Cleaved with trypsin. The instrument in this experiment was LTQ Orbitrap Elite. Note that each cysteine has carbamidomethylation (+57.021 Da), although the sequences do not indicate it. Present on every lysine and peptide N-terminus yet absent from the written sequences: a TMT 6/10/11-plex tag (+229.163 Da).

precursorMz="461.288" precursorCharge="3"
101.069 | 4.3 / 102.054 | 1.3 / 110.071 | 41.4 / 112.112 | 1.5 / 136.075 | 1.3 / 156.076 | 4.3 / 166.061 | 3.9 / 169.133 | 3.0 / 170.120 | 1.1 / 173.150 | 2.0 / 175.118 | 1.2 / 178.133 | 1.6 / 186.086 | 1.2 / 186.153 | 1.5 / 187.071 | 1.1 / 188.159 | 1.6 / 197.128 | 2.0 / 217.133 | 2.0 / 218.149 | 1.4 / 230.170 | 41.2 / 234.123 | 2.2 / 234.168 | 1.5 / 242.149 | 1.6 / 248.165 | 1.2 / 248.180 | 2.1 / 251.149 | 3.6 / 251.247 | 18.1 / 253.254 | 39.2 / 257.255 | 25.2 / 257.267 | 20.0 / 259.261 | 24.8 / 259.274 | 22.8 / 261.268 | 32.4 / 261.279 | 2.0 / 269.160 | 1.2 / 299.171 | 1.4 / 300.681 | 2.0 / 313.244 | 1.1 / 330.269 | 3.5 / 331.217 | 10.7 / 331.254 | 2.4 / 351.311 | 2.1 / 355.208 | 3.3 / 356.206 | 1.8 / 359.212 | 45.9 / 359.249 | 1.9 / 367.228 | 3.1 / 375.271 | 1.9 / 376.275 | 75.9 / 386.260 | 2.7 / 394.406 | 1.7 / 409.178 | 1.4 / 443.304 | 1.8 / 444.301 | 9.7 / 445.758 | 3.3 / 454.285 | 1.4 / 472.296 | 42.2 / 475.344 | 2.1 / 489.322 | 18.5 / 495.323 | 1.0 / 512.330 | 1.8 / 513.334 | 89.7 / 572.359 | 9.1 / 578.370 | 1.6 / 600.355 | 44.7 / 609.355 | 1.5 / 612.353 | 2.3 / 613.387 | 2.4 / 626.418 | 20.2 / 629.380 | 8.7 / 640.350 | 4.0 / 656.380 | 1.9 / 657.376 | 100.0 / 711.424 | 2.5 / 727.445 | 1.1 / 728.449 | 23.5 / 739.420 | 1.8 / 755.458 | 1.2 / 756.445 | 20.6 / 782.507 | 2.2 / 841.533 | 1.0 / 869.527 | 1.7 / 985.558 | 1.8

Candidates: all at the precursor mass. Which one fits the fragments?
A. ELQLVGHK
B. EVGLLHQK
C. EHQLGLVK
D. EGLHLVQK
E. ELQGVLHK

Choose E, ELQGVLHK. b and y ions that find a matching peak: 8 for A, 3 for B, 4 for C, 3 for D and 11 for E.

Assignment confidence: high, 99%
Ions assigned: 657.376 is b4, 513.334 is y2, 376.275 is y1, 359.212 is b1, 600.355 is b3, 472.296 is b2, 110.071 is imm(H), 230.170 is cleaved tag, 728.449 is a5, 756.445 is b5, 626.418 is y3, 331.217 is a1, 444.301 is a2, 572.359 is a3, 629.380 is a4, 640.350 is b4-NH3, 251.149 is int LH, 782.507 is y5, 359.249 is y1-NH3, 512.330 is y7(2+), 739.420 is b5-NH3, 869.527 is b6, 242.149 is int LQ, 299.171 is int LQG, 454.285 is b2-H2O, 102.054 is imm(E), 186.086 is int QG, 841.533 is a6, 495.323 is y2-H2O